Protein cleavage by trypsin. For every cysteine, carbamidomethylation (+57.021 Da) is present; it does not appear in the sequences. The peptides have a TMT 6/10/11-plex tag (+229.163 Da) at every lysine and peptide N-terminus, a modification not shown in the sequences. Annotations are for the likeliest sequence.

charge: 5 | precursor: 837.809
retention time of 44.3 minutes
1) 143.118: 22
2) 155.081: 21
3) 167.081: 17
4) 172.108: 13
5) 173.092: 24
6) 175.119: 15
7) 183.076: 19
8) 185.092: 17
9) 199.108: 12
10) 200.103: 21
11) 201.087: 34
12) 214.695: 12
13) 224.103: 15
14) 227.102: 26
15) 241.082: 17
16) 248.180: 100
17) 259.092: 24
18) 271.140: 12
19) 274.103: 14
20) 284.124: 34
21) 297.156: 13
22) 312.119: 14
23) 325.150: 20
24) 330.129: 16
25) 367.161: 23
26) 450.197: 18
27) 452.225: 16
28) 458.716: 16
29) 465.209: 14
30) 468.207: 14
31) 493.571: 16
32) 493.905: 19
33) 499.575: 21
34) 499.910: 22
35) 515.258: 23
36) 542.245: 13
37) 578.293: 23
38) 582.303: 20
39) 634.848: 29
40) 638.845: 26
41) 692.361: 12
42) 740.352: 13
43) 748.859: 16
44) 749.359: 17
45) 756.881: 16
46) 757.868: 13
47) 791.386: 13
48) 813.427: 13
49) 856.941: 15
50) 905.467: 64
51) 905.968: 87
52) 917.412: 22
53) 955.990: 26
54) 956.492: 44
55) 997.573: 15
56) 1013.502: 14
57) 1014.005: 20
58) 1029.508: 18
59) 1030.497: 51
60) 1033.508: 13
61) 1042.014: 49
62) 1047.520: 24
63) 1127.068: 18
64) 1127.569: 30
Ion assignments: 175.119 [y_1]; 582.303 [b_9(2+)]; 638.845 [b_10(2+)]
Peptide call: QAAAQPHTEIPEGTTAEEAGIGDTPSLEDEAAGHVTQAR
Match confidence: toss-up
Next best: DNPGTSSSQCCTQKENLRPSSPHRSTQWNNPR (long shot)